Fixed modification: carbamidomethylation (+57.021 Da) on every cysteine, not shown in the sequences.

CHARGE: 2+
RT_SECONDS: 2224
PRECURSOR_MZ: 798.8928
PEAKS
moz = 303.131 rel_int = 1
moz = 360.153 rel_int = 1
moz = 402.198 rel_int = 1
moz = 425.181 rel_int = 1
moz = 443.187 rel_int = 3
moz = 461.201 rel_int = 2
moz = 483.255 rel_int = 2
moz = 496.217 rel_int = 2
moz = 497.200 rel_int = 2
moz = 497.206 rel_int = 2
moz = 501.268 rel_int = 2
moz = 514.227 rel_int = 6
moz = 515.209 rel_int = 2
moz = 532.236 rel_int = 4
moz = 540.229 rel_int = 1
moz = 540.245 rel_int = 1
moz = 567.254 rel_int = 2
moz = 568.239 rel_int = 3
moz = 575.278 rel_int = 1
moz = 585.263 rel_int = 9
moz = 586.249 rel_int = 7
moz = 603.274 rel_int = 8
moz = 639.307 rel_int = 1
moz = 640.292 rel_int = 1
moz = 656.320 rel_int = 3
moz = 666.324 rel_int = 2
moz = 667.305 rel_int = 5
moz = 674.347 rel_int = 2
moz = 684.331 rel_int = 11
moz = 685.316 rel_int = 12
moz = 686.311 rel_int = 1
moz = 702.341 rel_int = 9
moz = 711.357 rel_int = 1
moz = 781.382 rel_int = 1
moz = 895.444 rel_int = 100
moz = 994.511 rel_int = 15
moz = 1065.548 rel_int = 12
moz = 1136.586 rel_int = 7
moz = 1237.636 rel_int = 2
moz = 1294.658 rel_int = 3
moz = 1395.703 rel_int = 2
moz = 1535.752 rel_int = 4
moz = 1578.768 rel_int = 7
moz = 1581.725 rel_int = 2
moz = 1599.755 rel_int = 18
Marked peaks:
- 711.357: y5
- 895.444: y7 +PS
- 994.511: y8 +V
- 1065.548: y9 +A
- 1136.586: y10 +A
- 1237.636: y11 +T
- 1294.658: y12 +G
- 1395.703: y13 +T
- 303.131: b3 +SNT
- 360.153: b4 +G
- 461.201: b5 +T
- 532.236: b6 +A
- 603.274: b7 +A
- 702.341: b8 +V
- 443.187: b5-18
- 514.227: b6-18
- 515.209: b6-17
- 585.263: b7-18
- 586.249: b7-17
- 684.331: b8-18
- 685.316: b8-17
- 781.382: b9-18
- 575.278: a7
- 674.347: a8
Shortlist:
1. SNTGTAAVPSFQNFR (99%)
Calculated monoisotopic mass: 1595.7692 Da
Backbone bonds with an ion: 8 of 14
Source protein: RagB/SusD family nutrient uptake outer membrane protein (D1632_03600, A0A3M7LG37)
Position in protein: 295-309

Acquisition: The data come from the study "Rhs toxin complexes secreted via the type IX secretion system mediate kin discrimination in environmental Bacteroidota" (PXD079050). The sample is from Chryseobacterium nematophagum. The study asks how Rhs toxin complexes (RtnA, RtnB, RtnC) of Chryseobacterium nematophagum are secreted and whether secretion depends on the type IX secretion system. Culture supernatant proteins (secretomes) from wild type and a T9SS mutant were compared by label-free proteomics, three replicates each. The proteins underwent trypsin digestion. Spectra from timsTOF HT.